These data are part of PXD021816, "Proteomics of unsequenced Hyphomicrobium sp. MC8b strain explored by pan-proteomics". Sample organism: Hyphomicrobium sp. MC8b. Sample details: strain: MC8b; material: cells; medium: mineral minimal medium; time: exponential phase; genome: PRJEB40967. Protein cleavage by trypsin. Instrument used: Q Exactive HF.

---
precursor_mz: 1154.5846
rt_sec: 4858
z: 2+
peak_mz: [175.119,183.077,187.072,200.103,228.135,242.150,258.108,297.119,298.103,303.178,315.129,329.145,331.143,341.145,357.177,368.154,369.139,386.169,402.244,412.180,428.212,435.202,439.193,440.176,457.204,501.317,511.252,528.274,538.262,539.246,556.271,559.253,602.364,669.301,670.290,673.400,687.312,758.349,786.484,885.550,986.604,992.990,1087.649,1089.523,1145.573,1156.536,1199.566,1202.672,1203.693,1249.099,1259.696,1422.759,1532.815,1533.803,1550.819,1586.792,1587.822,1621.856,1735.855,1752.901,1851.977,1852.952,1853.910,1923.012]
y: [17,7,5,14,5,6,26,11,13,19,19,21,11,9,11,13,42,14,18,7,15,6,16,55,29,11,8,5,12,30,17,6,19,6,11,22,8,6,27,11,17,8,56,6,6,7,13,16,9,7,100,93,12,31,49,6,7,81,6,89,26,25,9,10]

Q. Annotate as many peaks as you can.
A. 175.119 (y1), 183.077 (b2-NH3), 187.072 (int AD), 200.103 (b2), 228.135 (int VGA), 242.150 (int AAV), 258.108 (int ADA), 297.119 (b3-H2O), 298.103 (b3-NH3), 303.178 (y3), 315.129 (b3), 329.145 (int ADAA), 331.143 (int MAQ), 357.177 (int DAAV), 368.154 (b4-H2O), 369.139 (b4-NH3), 386.169 (b4), 402.244 (y4), 439.193 (b5-H2O), 440.176 (b5-NH3), 457.204 (b5), 501.317 (y5), 528.274 (a6), 538.262 (b6-H2O), 539.246 (b6-NH3), 556.271 (b6), 602.364 (y6), 669.301 (b7-H2O), 670.290 (b7-NH3), 673.400 (y7), 687.312 (b7), 758.349 (b8), 786.484 (y8), 885.550 (y9), 986.604 (y10), 1087.649 (y11), 1145.573 (p-H2O^2), 1202.672 (y12), 1259.696 (y13), 1422.759 (y14), 1532.815 (y15-H2O), 1533.803 (y15-NH3), 1550.819 (y15), 1621.856 (y16), 1735.855 (y17-NH3), 1752.901 (y17), 1851.977 (y18), 1923.012 (y19)

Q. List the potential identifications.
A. QADAAVMAQYGDTTVLATVVGAR
Assignment confidence: confident
Next best: none close

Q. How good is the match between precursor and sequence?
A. Compared with the calculated m/z (1154.5837), the error amounts to +0.8 ppm.

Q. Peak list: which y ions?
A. y1, y3, y4, y5, y6, y7, y8, y9, y10, y11, y12, y13, y14, y15, y16, y17, y18 and y19.

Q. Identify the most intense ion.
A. The peak at m/z 1259.696 is the ion y13, which here means the last 13 residues (GDTTVLATVVGAR), charge 1+.